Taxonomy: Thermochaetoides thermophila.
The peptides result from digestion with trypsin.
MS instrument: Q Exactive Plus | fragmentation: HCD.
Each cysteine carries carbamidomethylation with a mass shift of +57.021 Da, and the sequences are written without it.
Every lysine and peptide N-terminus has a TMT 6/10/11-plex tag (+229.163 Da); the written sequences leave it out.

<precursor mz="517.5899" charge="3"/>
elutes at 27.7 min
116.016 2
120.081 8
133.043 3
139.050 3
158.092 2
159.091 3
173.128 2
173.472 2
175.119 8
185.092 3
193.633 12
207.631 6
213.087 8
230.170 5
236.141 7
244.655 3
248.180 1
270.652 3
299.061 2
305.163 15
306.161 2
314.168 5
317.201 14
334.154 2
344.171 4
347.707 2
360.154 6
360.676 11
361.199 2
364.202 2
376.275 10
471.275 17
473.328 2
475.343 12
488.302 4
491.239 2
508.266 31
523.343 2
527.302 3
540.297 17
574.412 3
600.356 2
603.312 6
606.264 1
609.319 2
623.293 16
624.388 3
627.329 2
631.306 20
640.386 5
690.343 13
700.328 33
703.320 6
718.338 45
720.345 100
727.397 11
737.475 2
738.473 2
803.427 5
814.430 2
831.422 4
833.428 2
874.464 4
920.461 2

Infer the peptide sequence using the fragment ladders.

Precursor m/z 517.5899 at 3+ works out to 1549.748 Da neutral mass.

y-ion ladder, read starting at the C-terminus, from H2O plus a proton (19.018):
y1 175.119: +156.101 = R
y2 361.199: +186.080 = W
y3 508.266: +147.067 = F
y4 623.293: +115.027 = D
y5 720.345: +97.052 = P
y6 833.428: +113.083 = L/I
y7 920.461: +87.033 = S
Step from the last y ion to MH+: 630.29 = residues not identified by this step

b ladder, read from the N-terminal end, beginning with a proton (1.007):
b1 317.201: +316.194 = S with the terminal +229.16
b3 471.275: +154.074 = perhaps G + P (order unknown)
b4 631.306: +160.031 = C(+57.02)
b5 718.338: +87.032 = S
b6 831.422: +113.084 = L/I

From these steps alone: S<154.074>CSLPDFWR. L is written for L/I.

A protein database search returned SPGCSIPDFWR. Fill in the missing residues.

PG weighs 154.074, for the gap of 154.074.
Total: 1549.755 Da calculated, 1549.748 Da from the precursor.

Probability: 99%
Fragment annotation: 120.081 is F immonium, 133.043 is C(cam) immonium, 158.092 is y1-NH3, 159.091 is W immonium, 175.119 is y1, 185.092 is internal PD-CO, 213.087 is internal PD, 230.170 is tag ion, 306.161 is internal FW-CO, 317.201 is b1, 334.154 is internal FW, 344.171 is y2-NH3, 360.154 is internal PDF, 360.676 is y5^2+, 361.199 is y2, 471.275 is b3, 491.239 is y3-NH3, 508.266 is y3, 603.312 is a4, 606.264 is y4-NH3, 623.293 is y4, 631.306 is b4, 690.343 is a5, 700.328 is b5-H2O, 703.320 is y5-NH3, 718.338 is b5, 720.345 is y5, 803.427 is a6, 831.422 is b6, 833.428 is y6, 920.461 is y7